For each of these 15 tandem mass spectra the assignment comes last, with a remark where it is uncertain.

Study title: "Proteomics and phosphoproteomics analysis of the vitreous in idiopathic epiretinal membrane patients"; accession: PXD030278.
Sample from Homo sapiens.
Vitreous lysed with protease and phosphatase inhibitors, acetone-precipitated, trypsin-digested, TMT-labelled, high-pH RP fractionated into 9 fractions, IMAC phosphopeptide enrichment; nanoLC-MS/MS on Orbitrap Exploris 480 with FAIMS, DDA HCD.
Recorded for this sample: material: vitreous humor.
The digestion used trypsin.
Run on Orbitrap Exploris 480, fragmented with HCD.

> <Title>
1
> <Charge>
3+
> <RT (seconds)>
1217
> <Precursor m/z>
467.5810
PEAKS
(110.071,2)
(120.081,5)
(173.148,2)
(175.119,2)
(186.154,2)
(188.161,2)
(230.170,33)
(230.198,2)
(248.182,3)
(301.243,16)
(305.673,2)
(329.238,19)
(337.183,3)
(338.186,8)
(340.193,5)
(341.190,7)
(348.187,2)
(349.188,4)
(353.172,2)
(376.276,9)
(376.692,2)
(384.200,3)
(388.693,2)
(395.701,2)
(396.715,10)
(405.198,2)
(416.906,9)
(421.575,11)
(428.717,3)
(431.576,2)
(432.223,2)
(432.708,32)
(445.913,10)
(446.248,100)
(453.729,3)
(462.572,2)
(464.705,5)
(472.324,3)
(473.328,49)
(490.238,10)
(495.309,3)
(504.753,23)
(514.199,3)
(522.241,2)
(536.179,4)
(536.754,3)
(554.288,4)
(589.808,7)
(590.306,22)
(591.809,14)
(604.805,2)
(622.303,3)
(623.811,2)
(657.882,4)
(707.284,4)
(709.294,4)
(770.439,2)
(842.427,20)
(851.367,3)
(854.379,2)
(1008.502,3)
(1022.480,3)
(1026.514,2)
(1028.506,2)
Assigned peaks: y1+ +K(tmt) 376.28 | y2+ +P 473.33 | y3++ +D(na) 305.67 | y4++ +S 349.19 | y7++ +PM(ox)M 536.75 | b1+ +(tmt)-V 329.24 | y7-CH4SO+ 1008.50 | y7-CH4SO++ 504.75 | a1+ 301.24 | precursor-CH4SO+++ 446.25 | tag ion 230.17
Best match: (tmt)-VPM(ox)MSDPK(tmt) + a sodium ion in place of a proton (+21.982 Da) (site open)
How sure: 50%
Also possible: (tmt)-VPMM(ox)SDPK(tmt) with a sodium ion in place of a proton (+21.982 Da); the site is not settled 35%; (tmt)-VP(ox)MMSDPK(tmt) and a sodium ion in place of a proton (+21.982 Da), position not fixed by the fragments 5%

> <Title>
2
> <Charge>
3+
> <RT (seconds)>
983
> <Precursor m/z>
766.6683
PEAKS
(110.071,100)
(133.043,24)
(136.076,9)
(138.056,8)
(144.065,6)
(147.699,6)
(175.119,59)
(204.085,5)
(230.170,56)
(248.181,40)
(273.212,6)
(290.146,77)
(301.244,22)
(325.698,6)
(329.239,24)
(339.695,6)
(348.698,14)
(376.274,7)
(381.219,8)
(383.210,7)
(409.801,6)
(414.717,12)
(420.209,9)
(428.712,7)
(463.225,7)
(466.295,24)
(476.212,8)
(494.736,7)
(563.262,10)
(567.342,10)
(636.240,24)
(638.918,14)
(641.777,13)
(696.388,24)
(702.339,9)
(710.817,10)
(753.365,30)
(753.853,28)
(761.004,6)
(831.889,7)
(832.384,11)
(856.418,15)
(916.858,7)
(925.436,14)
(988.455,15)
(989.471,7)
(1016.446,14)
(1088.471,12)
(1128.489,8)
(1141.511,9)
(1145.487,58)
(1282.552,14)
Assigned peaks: y1+ +R 175.12 | y2+ +D 290.15 | y4+ +AD 476.21 | y5+ +C(cam) 636.24 | y9+ 1088.47 | y10+ +G 1145.49 | y11+ +H 1282.55 | y11++ 641.78 | y15++ 916.86 | b1+ +(tmt)-V 329.24 | b2+ +H 466.30 | b3+ +T 567.34 | b4+ +E 696.39 | b4++ 348.70 | b5+ +C(cam) 856.42 | b5++ 428.71 | b6+ +C(cam) 1016.45 | b10++ 710.82 | b12++ +LE 831.89 | b4-H2O++ 339.70 | a1+ 301.24 | a6+ 988.46 | imm H 110.07 | imm C(cam) 133.04 | tag ion 230.17 | b12++ isotope 832.38
Best match: (tmt)-VHTEC(cam)C(cam)HGD(-h2o)LLEC(cam)ADDR
How sure: 75%
Also possible: (tmt)-VHTEC(cam)C(cam)HGDLLE(-h2o)C(cam)ADDR 10%; something unlisted 15%

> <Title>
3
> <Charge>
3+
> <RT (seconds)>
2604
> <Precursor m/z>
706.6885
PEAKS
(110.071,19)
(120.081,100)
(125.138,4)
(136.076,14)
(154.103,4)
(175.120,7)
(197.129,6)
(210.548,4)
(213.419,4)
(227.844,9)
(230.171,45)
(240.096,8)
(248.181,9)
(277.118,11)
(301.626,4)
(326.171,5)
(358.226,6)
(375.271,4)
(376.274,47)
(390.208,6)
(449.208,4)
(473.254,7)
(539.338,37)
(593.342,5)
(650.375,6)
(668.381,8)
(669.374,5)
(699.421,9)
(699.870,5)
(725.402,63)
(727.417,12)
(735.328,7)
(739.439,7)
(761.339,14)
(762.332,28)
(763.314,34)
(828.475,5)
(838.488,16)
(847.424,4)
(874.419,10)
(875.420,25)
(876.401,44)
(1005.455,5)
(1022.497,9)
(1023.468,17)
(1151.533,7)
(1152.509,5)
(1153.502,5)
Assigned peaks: y1+ +K(tmt) 376.27 | y2+ +Y 539.34 | y3+ +E 668.38 | y4+ +G 725.40 | y5+ +L 838.49 | b1+ +(tmt)-Q 358.23 | b2+ +N(deam) 473.25 | b4+ +C(cam)E 762.33 | b5+ +L 875.42 | b6+ +F 1022.50 | b7+ +E 1151.53 | y3-H2O+ 650.38 | b6-NH3+ 1005.46 | internal FE 277.12 | imm F 120.08 | imm Y 136.08 | tag ion 230.17
Best match: (tmt)-QN(deam)C(cam)ELFEQ(deam)LGEYK(tmt)
How sure: 45%
Also possible: (tmt)-Q(deam)N(deam)C(cam)ELFEQLGEYK(tmt) 30%; (tmt)-QN(deam)C(cam)ELFEQLGEYK(tmt) selected as M+1 20%

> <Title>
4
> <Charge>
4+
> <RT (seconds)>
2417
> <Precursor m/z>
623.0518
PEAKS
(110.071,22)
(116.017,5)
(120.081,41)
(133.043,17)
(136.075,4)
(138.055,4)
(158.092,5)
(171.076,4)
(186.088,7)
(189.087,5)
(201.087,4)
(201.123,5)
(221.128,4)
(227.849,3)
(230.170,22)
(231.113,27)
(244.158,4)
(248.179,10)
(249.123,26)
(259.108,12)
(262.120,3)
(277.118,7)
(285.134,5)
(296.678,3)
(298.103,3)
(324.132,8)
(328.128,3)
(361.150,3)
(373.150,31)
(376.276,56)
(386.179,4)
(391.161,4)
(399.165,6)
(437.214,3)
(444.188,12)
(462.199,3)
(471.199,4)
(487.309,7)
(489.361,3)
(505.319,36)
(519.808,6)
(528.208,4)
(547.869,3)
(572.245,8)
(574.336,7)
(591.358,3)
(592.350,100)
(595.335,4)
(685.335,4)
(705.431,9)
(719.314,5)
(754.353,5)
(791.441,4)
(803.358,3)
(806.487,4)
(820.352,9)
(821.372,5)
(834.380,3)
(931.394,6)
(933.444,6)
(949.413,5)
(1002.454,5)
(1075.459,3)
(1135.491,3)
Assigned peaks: y1+ +K(tmt) 376.28 | y2+ +E 505.32 | y3+ +S 592.35 | y3++ 296.68 | y4+ +L 705.43 | y5+ +T 806.49 | b2+ +EF 277.12 | b3+ +N 391.16 | b4+ +A 462.20 | y2-H2O+ 487.31 | y2-H2O++ 244.16 | y3-H2O+ 574.34 | b2-H2O+ 259.11 | b3-H2O+ 373.15 | b4-H2O+ 444.19 | a2+ 249.12 | internal NA-CO 158.09 | internal NA 186.09 | internal AE 201.09 | internal LS 201.12 | internal FN 262.12 | internal FH 285.13 | internal HAD 324.13 | internal TFH 386.18 | internal HADI 437.21 | internal FHAD 471.20 | imm H 110.07 | imm F 120.08 | imm C(cam) 133.04 | tag ion 230.17
Best match: EFNAETFTFHADIC(cam)TLSEK(tmt)
How sure: 90%
PTMs: carbamidomethylation on C14 and a TMT 6/10/11-plex tag on K19
Monoisotopic mass: 2488.1783 Da
Mass error: -0.1 ppm

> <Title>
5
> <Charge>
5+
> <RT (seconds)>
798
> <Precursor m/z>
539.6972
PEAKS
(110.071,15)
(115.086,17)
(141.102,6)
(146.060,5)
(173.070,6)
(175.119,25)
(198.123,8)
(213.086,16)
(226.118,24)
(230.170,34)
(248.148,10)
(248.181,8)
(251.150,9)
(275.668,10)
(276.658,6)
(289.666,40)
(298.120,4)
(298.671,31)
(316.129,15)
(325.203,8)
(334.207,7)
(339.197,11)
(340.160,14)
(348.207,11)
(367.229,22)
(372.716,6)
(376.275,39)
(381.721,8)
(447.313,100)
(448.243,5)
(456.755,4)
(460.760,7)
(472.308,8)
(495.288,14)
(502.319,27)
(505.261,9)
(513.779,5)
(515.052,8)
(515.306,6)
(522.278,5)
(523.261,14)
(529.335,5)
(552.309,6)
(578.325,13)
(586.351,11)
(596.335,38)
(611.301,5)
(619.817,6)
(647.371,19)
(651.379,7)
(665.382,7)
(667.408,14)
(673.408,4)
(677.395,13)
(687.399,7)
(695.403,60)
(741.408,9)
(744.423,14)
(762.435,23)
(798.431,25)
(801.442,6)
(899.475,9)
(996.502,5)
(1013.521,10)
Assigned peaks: y1+ +K(tmt) 376.28 | y2+ +A 447.31 | y3+ +W(diox) 665.38 | y4+ +P 762.44 | y4++ 381.72 | b1+ +(tmt)-H 367.23 | b2+ +Q 495.29 | b2++ 248.15 | b3+ +T 596.34 | b3++ 298.67 | b4+ +V 695.40 | b4++ 348.21 | b6++ +PQ 460.76 | y3-H2O+ 647.37 | y4-H2O+ 744.42 | b3-H2O+ 578.33 | b3-H2O++ 289.67 | b4-H2O+ 677.40 | b4-H2O++ 339.20 | a4+ 667.41 | internal PQ-CO 198.12 | internal PD 213.09 | internal PQ 226.12 | internal PW(diox) 316.13 | internal PQN 340.16 | internal K(tmt)N 472.31 | internal GGK(tmt)N 586.35 | imm H 110.07 | tag ion 230.17
Best match: (tmt)-HQTVPQNTGGK(tmt)NPDPW(diox)AK(tmt)
How sure: 90%
PTMs: a TMT 6/10/11-plex tag on the N-terminus, a TMT 6/10/11-plex tag on K11, dioxidation on W16 and a TMT 6/10/11-plex tag on K18
Monoisotopic mass: 2693.4494 Da
Mass error: +0.1 ppm

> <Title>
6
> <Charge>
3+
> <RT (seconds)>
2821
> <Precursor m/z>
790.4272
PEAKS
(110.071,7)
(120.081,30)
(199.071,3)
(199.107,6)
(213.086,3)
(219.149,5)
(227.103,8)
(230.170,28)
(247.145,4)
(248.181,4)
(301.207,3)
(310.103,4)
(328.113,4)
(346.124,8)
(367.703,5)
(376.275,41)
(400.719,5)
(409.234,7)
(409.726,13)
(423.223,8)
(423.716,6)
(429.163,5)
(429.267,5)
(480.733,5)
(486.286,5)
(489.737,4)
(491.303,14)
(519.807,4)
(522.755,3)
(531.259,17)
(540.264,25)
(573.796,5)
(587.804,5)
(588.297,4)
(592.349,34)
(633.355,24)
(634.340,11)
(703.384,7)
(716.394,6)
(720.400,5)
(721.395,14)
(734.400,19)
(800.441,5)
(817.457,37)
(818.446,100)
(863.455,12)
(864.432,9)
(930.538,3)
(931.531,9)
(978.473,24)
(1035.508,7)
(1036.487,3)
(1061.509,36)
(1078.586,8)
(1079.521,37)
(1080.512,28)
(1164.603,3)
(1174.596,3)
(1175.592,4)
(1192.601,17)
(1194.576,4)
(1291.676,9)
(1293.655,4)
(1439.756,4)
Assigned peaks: y1+ +K(tmt) 376.28 | y2+ +D 491.30 | y3+ +T 592.35 | y4+ +Q(deam) 721.40 | y5+ +P 818.45 | y5++ 409.73 | y6+ +L 931.53 | y7+ +F 1078.59 | b1+ +(tmt)-A 301.21 | b2+ +Q 429.27 | b3+ +G 486.29 | b4+ +F 633.36 | b5+ +T 734.40 | b6+ +E 863.46 | b7+ +D 978.47 | b8+ +T 1079.52 | b9+ +I 1192.60 | b10+ +V 1291.68 | y4-H2O+ 703.38 | y5-H2O+ 800.44 | y5-H2O++ 400.72 | b5-H2O+ 716.39 | b8-H2O+ 1061.51 | b9-H2O+ 1174.60 | b9-NH3+ 1175.59 | a9+ 1164.60 | internal PQ(deam)-CO 199.11 | internal VF-CO 219.15 | internal PQ(deam) 227.10 | internal VF 247.15 | internal TED-H2O 328.11 | internal TED 346.12 | imm F 120.08 | tag ion 230.17
Best match: (tmt)-AQGFTEDTIVFLPQ(deam)TDK(tmt)
How sure: 98%
PTMs: a TMT 6/10/11-plex tag on the N-terminus, deamidation on Q14 and a TMT 6/10/11-plex tag on K17
Monoisotopic mass: 2368.2568 Da
Mass error: +1.3 ppm

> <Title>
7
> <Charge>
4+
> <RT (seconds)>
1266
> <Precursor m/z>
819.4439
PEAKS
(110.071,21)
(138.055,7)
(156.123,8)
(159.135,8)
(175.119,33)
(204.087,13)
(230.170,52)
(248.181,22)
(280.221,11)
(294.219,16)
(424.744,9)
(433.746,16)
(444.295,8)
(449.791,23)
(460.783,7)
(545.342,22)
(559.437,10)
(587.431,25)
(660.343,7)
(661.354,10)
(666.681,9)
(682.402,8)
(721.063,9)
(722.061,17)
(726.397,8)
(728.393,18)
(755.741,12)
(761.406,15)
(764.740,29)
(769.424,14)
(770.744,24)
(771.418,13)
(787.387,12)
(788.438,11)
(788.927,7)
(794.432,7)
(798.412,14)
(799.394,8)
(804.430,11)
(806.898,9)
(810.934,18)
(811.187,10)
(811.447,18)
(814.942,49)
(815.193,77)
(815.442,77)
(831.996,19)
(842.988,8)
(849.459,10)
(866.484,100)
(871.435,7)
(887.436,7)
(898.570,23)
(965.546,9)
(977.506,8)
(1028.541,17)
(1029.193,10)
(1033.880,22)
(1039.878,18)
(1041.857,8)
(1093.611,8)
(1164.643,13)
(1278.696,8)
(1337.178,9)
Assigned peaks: no assignments
Best match: unknown

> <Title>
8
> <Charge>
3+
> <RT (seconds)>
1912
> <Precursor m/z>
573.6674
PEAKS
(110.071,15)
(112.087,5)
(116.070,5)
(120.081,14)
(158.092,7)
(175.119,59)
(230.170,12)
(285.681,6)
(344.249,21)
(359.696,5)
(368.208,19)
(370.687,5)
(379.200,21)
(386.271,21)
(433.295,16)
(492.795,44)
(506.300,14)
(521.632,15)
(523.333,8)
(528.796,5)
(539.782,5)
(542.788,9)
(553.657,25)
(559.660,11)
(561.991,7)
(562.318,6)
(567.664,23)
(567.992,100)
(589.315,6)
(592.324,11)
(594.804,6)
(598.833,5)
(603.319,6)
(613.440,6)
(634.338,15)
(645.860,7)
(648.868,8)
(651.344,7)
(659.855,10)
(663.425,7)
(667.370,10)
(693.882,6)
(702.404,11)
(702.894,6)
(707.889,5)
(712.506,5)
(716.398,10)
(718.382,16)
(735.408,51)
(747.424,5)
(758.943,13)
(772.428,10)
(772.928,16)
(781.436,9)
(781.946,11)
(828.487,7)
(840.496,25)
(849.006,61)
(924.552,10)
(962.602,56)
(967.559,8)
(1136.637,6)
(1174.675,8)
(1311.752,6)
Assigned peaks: y1+ +R 175.12 | y5+ 613.44 | y6+ +V 712.51 | y8+ +YS 962.60 | y10++ +PD(na) 598.83 | y11++ +H 667.37 | b1+ +(tmt)-R 386.27 | b2+ +H 523.33 | b4++ +PD(na) 379.20 | b8++ 603.32 | b9++ +L 659.86 | b10++ +L 716.40 | b11++ +L 772.93 | y1-NH3+ 158.09 | b2-NH3+ 506.30 | b4-NH3++ 370.69 | b8-NH3++ 594.80 | b9-NH3++ 651.34 | b10-NH3++ 707.89 | precursor-H2O+++ 567.66 | precursor-NH3+++ 567.99 | imm H 110.07 | imm R-NH3 112.09 | tag ion 230.17
Best match: (tmt)-RHPDYSVVLLLR with a sodium ion in place of a proton (+21.982 Da) (unlocalised)
How sure: 90%

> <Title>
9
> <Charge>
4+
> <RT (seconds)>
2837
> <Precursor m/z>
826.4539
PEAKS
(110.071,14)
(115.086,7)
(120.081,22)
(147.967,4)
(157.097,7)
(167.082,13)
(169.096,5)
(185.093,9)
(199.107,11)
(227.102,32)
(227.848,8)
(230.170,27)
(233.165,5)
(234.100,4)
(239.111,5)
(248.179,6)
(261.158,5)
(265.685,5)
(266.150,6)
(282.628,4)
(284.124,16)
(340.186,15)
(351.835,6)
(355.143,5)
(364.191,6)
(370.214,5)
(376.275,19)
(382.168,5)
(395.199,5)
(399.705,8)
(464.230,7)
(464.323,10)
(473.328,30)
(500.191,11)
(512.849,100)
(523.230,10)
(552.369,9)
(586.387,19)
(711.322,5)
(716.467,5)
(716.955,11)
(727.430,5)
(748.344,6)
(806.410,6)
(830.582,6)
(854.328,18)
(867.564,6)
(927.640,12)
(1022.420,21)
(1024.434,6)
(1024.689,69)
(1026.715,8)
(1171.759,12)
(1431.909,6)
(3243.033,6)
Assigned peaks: y1+ +K(tmt) 376.28 | y2+ +P 473.33 | y3+ +K(tmt) 830.58 | y4+ +P 927.64 | y4++ 464.32 | y5+ +P 1024.69 | y5++ 512.85 | y6+ +F 1171.76 | y6++ 586.39 | y8+ +FL 1431.91 | b2+ +TH 239.11 | b4+ +TC(cam) 500.19 | b7+ +PPC(cam) 854.33 | b9+ +PA 1022.42 | internal PS-CO 157.10 | internal PS-H2O 167.08 | internal PA 169.10 | internal PS 185.09 | internal PE-CO 199.11 | internal PE 227.10 | internal FL-CO 233.17 | internal FL 261.16 | internal PAP 266.15 | internal PEL 340.19 | internal C(cam)PP 355.14 | internal PPC(cam)PA 523.23 | internal PPK(tmt) 552.37 | imm H 110.07 | imm F 120.08 | tag ion 230.17
Best match: THTC(cam)PPC(cam)PAPELLGGPSVFLFPPK(tmt)PK(tmt)
How sure: 90%
PTMs: carbamidomethylation on C4, carbamidomethylation on C7, a TMT 6/10/11-plex tag on K24 and a TMT 6/10/11-plex tag on K26
Monoisotopic mass: 3301.7761 Da
Mass error: +3.1 ppm

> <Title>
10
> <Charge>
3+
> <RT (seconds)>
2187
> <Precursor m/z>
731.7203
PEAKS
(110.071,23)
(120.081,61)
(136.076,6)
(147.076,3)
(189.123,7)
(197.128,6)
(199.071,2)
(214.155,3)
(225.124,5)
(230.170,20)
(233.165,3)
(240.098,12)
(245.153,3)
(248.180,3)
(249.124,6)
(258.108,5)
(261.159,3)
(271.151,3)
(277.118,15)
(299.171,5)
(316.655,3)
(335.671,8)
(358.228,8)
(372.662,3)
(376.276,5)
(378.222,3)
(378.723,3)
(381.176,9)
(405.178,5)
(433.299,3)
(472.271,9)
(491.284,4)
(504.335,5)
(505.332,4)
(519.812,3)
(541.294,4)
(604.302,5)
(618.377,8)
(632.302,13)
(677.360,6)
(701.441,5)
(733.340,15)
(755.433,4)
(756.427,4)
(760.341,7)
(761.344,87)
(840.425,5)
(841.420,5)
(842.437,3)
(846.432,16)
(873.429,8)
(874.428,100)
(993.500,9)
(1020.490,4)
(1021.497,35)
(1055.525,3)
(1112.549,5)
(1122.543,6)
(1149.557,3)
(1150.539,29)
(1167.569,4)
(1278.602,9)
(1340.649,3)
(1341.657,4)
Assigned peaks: no assignments
Best match: none found

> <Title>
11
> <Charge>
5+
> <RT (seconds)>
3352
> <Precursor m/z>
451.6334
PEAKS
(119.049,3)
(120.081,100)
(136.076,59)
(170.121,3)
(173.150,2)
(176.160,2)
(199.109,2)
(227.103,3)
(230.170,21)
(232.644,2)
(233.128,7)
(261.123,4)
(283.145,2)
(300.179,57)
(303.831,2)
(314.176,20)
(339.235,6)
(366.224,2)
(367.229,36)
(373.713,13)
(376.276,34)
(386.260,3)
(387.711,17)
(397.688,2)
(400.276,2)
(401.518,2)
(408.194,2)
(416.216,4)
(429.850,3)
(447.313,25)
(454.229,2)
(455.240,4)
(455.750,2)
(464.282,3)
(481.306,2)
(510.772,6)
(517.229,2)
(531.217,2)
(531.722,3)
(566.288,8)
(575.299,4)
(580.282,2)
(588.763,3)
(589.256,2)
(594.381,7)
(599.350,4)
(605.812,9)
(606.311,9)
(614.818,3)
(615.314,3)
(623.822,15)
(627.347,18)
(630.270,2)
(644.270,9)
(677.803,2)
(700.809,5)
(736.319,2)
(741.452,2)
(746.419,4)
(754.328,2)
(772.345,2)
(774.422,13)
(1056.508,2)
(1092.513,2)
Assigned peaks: y1+ +K(tmt) 376.28 | y2+ +A 447.31 | y3+ +F 594.38 | y4+ +F 741.45 | y7++ +E(fe)LL 575.30 | y8++ +P 623.82 | b1+ +(tmt)-H 367.23 | b2+ +P 464.28 | b2++ 232.64 | b3+ +Y 627.35 | b3++ 314.18 | b4+ +F 774.42 | b4++ 387.71 | b8++ 644.27 | b9++ +L 700.81 | y7-H2O++ 566.29 | y8-H2O++ 614.82 | y8-NH3++ 615.31 | a1+ 339.24 | a3+ 599.35 | a4+ 746.42 | internal PY-CO 233.13 | internal PY 261.12 | internal PYF 408.19 | imm F 120.08 | imm Y 136.08 | tag ion 230.17
Best match: (tmt)-HPYFYAPELLFFAK(tmt), carrying an iron(III) ion in place of three protons (+52.911 Da) at an undetermined site
How sure: 90%

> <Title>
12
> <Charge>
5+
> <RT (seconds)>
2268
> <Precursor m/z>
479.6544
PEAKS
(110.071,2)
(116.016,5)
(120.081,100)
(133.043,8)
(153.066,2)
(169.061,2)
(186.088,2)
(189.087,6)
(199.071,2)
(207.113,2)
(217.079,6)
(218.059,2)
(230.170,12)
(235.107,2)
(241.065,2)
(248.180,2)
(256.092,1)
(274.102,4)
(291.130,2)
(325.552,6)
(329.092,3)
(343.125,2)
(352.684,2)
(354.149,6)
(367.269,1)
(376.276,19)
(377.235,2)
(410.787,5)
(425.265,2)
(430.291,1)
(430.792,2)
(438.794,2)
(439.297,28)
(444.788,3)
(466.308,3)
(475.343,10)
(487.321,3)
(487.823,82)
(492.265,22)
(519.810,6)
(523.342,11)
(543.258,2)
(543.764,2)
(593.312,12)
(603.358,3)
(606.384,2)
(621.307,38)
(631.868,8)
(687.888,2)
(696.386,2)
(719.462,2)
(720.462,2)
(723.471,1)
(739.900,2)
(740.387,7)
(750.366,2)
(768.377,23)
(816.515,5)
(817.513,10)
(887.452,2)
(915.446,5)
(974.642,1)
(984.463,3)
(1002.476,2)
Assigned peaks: y1+ +K(tmt) 376.28 | y2++ +K(tmt) 367.27 | y3++ +S 410.79 | y4++ +G 439.30 | y5+ +P 974.64 | y5++ 487.82 | y5+++ 325.55 | y6++ +A 523.34 | y7++ +C(cam) 603.36 | y8++ +G 631.87 | y9++ +E 696.39 | y10++ +S 739.90 | b1+ +(tmt)-F 377.24 | b2+ +D 492.27 | b3+ +E 621.31 | b4+ +F 768.38 | b5+ +F 915.45 | b6+ +S 1002.48 | y4-H2O++ 430.29 | b4-H2O+ 750.37 | b6-H2O+ 984.46 | a3+ 593.31 | a5+ 887.45 | internal FS-CO 207.11 | internal GC(cam) 218.06 | internal FS 235.11 | internal SEG-H2O 256.09 | internal SEG 274.10 | imm F 120.08 | imm C(cam) 133.04 | tag ion 230.17 | y4-H2O++ isotope 430.79
Best match: (tmt)-FDEFFSEGC(cam)APGSK(tmt)K(tmt) selected as M+1
How sure: 99%
PTMs: a TMT 6/10/11-plex tag on the N-terminus, carbamidomethylation on C9, a TMT 6/10/11-plex tag on K14 and a TMT 6/10/11-plex tag on K15
Monoisotopic mass: 2392.2342 Da

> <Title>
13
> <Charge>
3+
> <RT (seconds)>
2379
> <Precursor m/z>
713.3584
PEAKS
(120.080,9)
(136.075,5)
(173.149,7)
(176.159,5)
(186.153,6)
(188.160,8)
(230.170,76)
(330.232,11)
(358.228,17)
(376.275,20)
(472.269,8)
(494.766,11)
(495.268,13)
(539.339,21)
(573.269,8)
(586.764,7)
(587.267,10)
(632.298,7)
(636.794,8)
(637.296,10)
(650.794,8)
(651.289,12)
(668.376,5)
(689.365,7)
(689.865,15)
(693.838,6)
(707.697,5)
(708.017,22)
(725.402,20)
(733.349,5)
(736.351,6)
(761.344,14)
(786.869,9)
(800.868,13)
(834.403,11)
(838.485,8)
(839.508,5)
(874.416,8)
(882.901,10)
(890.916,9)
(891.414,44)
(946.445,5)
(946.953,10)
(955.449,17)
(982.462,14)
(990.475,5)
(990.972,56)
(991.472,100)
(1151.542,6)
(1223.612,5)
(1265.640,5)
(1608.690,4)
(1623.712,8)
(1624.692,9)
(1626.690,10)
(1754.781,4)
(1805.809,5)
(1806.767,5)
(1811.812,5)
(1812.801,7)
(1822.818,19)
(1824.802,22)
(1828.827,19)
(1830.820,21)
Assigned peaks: y1+ +K(tmt) 376.28 | y2+ +Y 539.34 | y3+ +E 668.38 | y4+ +G 725.40 | y5+ +L 838.49 | y9++ 689.37 | y12++ +NC(cam)E 890.92 | b1+ +(tmt)-Q 358.23 | b2+ +N 472.27 | b3+ +C(cam) 632.30 | b4+ +E 761.34 | b5+ +L 874.42 | a1+ 330.23 | a4+ 733.35 | imm F 120.08 | imm Y 136.08 | tag ion 230.17
Best match: (tmt)-QNC(cam)ELFEQLGEYK(tmt) and a sodium ion in place of a proton (+21.982 Da), position not fixed by the fragments
How sure: 90%

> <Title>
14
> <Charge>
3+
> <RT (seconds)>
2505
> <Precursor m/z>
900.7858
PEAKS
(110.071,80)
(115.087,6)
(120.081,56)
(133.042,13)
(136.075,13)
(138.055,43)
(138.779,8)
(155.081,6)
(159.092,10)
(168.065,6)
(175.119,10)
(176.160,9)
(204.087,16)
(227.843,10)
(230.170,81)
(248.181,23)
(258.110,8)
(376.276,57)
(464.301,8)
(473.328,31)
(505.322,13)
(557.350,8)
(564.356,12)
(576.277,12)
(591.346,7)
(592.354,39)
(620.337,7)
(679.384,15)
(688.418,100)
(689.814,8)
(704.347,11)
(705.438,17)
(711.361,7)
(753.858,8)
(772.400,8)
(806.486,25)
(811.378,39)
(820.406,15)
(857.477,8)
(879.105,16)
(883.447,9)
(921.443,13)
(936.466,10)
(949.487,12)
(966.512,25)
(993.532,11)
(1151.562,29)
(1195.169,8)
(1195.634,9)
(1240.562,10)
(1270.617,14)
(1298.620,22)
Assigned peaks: y1+ +K(tmt) 376.28 | y2+ +E 505.32 | y3+ +S 592.35 | y4+ +L 705.44 | y5+ +T 806.49 | y6+ +C(cam) 966.51 | b5+ 820.41 | b6+ +T 921.44 | b8+ +FT(-h2o) 1151.56 | b9+ +F 1298.62 | b11++ +HA 753.86 | b12++ +D 811.38 | y4-NH3+ 688.42 | y6-NH3+ 949.49 | imm H 110.07 | imm F 120.08 | imm C(cam) 133.04 | tag ion 230.17
Best match: (tmt)-EFNAETFT(-h2o)FHADIC(cam)TLSEK(tmt)
How sure: 75%
Also possible: (tmt)-EFNAETFTFHAD(-h2o)IC(cam)TLSEK(tmt) 5%; (tmt)-EFNAET(-h2o)FTFHADIC(cam)TLSEK(tmt) 5%; something unlisted 15%

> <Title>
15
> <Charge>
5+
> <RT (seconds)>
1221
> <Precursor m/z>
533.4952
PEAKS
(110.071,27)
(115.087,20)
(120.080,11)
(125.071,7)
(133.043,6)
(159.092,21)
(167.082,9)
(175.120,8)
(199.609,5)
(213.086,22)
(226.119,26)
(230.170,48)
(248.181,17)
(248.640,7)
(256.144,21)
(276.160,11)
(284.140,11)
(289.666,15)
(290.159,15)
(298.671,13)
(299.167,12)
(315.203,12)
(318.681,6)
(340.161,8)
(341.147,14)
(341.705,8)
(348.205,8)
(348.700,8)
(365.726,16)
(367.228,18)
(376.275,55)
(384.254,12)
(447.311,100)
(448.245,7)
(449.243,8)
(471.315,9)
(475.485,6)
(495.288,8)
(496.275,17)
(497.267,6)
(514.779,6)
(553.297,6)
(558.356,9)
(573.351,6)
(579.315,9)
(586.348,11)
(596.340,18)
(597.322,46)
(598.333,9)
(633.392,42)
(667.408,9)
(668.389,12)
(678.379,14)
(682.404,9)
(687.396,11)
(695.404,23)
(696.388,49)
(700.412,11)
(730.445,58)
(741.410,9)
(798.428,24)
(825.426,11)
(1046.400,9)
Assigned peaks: y1+ +K(tmt) 376.28 | y2+ +A 447.31 | y3+ +W 633.39 | y4+ +P 730.45 | y4++ 365.73 | b1+ +(tmt)-H 367.23 | b2+ +Q(deam) 496.28 | b2++ 248.64 | b3+ +T 597.32 | b3++ 299.17 | b4+ +V 696.39 | b4++ 348.70 | b3-H2O+ 579.32 | b3-H2O++ 290.16 | b4-H2O+ 678.38 | a4+ 668.39 | internal PD 213.09 | internal PQ 226.12 | internal PW-CO 256.14 | internal PW 284.14 | internal PQN 340.16 | internal GGK(tmt)N 586.35 | imm H 110.07 | imm W 159.09 | tag ion 230.17
Best match: (tmt)-HQ(deam)TVPQNTGGK(tmt)NPDPWAK(tmt)
How sure: 65%
Also possible: (tmt)-HQTVPQN(deam)TGGK(tmt)NPDPWAK(tmt) 10%; (tmt)-HQTVPQ(deam)NTGGK(tmt)NPDPWAK(tmt) 5%; something unlisted 20%